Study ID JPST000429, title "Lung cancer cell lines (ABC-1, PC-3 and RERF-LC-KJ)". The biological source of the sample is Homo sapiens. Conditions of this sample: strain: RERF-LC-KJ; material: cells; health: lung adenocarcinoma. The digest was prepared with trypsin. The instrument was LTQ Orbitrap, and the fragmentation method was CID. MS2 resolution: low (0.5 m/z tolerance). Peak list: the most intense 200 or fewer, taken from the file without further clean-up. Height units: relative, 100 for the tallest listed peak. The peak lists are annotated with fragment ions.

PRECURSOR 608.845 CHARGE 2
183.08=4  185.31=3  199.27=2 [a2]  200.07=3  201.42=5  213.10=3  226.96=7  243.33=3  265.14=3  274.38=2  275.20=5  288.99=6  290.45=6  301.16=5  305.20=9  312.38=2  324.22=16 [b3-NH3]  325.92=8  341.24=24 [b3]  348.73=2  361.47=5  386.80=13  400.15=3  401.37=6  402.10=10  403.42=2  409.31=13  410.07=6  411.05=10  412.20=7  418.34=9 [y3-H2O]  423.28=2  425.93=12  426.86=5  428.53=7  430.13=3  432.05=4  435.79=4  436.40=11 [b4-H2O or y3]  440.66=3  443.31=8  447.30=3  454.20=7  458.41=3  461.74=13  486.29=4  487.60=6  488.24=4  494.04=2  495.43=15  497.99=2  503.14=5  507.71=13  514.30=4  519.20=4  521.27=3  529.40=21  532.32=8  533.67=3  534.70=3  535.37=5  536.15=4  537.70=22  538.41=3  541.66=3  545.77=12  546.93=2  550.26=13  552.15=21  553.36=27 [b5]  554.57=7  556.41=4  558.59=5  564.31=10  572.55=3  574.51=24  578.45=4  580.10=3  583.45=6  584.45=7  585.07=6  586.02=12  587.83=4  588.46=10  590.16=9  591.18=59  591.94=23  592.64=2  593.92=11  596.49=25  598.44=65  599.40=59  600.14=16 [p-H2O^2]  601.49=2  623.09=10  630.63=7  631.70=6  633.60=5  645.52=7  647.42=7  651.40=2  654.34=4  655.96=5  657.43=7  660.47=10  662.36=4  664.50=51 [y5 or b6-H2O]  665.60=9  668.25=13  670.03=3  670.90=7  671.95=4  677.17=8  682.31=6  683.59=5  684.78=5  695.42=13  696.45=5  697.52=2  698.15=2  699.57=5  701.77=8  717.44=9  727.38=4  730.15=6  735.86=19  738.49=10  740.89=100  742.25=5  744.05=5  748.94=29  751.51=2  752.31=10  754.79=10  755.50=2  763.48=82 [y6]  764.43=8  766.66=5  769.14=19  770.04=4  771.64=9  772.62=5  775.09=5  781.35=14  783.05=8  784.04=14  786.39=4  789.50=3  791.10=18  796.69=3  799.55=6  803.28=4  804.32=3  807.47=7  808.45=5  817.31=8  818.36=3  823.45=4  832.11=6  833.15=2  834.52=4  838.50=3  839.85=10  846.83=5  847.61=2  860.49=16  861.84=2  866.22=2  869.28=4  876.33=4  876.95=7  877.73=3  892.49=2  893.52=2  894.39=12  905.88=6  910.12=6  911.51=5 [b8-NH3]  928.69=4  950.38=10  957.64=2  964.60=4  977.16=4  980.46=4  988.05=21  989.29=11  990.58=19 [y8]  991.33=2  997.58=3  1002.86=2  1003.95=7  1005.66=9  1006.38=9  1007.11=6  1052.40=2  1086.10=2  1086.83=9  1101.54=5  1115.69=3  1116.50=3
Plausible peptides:
- IINIVEVM(+15.99)NR (99%)
Mods: oxidation on M8 | Elemental formula: C52H93N15O16S | Bond coverage: 4 of 9 | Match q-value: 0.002 | Protein match: Autophagy-related protein 101 (ATG101, Q9BSB4) | Location: 152-161 | Neutral mass: 1215.675 Da | Order taken from the database: E6-R10